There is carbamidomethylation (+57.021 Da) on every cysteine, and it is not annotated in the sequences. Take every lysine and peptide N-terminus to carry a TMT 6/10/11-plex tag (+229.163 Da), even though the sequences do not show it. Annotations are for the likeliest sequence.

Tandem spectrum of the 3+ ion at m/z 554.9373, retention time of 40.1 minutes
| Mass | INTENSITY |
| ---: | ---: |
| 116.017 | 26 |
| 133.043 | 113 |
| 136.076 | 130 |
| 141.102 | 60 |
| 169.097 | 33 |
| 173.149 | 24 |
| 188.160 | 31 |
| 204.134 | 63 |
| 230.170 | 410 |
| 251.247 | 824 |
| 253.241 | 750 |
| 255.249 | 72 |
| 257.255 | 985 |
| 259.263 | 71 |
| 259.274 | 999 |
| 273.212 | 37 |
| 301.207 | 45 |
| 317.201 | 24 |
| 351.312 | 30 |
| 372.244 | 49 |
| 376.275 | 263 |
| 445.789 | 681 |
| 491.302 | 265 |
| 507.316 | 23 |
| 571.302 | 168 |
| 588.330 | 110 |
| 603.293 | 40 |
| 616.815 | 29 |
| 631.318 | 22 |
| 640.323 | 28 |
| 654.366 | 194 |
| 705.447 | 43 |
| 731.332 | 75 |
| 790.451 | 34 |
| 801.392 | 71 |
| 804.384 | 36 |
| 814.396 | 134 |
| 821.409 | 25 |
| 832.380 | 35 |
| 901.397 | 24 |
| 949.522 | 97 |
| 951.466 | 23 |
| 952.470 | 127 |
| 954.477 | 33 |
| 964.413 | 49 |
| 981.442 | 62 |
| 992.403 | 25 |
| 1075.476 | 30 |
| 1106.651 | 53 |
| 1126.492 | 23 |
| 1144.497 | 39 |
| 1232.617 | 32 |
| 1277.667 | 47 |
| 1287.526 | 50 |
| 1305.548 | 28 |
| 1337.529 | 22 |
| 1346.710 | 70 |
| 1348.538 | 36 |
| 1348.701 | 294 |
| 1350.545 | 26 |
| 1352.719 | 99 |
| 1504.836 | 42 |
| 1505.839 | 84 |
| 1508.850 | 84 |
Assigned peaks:
133.04 → imm. C(cam)
136.08 → imm. Y
230.17 → intact tag
376.28 → y1
491.30 → y2
571.30 → b3-NH3
588.33 → b3
654.37 → y3
731.33 → b4-NH3
814.40 → y4
832.38 → b5-NH3
992.40 → b6-NH3
1075.48 → y6
1287.53 → b8
Best candidate: RSDCTCYDK
Conf.: 99%
Elemental formula: C62[13C]8H113N17[15N]2O23S2 | Precursor mass error: -0.4 ppm | Bond coverage: 5 of 8 | From protein: SCO-spondin (MGAL_10B040589, A0A8B6DPQ0) | Position in protein: 945-953 | Stretches of unproven order: R1-D3, C4-T5

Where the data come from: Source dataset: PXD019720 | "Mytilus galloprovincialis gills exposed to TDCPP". Taxonomy: Mytilus galloprovincialis. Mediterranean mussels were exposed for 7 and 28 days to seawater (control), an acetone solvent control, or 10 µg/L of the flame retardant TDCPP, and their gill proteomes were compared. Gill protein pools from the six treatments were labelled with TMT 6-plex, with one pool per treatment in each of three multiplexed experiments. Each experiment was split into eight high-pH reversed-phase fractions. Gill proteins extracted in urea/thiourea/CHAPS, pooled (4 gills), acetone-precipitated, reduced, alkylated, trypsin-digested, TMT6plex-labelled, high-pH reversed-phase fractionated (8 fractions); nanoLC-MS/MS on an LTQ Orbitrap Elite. The sample was digested using trypsin. Recorded on LTQ Orbitrap Elite.